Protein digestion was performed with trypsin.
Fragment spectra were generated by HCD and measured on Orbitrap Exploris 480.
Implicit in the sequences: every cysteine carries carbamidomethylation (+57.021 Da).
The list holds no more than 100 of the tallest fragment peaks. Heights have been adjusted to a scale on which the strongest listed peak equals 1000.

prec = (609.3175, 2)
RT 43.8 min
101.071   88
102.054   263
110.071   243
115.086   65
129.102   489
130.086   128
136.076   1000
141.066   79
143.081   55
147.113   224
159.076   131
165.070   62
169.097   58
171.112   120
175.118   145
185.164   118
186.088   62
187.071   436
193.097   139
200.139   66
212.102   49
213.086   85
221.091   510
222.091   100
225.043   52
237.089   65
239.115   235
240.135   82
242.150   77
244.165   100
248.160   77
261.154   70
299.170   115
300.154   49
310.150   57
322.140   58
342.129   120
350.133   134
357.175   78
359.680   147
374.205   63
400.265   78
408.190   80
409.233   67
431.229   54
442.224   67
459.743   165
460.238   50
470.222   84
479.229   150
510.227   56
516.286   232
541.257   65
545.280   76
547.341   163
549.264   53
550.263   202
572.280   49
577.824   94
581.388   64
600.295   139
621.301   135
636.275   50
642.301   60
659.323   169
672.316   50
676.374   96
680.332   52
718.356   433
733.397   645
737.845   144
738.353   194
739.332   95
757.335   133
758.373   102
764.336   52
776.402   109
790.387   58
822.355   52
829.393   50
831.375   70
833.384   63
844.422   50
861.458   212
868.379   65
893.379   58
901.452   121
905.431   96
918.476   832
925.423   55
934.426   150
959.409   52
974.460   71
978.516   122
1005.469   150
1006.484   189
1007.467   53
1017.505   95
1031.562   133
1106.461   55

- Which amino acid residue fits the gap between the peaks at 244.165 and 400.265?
  That is a gap of 156.100, so it matches arginine (R) (residue mass 156.101).

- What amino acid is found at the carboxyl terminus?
  K, that is, lysine.

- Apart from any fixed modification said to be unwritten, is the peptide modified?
  None.

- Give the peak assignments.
  147.113: y1; 244.165: y2; 400.265: y3; 547.341: y4; 676.374: y5; 733.397: y6; 861.458: y7; 431.229: y7^2+; 918.476: y8; 459.743: y8^2+; 1031.562: y9; 516.286: y9^2+; 187.071: b2; 300.154: b3; 357.175: b4; 974.460: b9; 129.102: y1-H2O; 130.086: y1-NH3; 844.422: y7-NH3; 901.452: y8-NH3; 479.229: b9-NH3^2+; 159.076: a2; 299.170: IGQ internal; 101.071: immonium Q; 102.054: immonium E

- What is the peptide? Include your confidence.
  {"GEIGQGEFRPK": "99%"}

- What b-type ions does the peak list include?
  b2, b3, b4 and b9.

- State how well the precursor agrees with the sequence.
  Referenced to the computed m/z of 609.3173, the error is +0.3 ppm.

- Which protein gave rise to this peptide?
  tRNA pseudouridine synthase B (truB, Q1MN41, Rhizobium johnstonii), residues 296 to 306 (not unique: other genes encoding it, 1).

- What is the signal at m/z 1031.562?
  Ion: y9. m/z: 1031.562. Corresponds to the last 9 residues (IGQGEFRPK), charge 1+.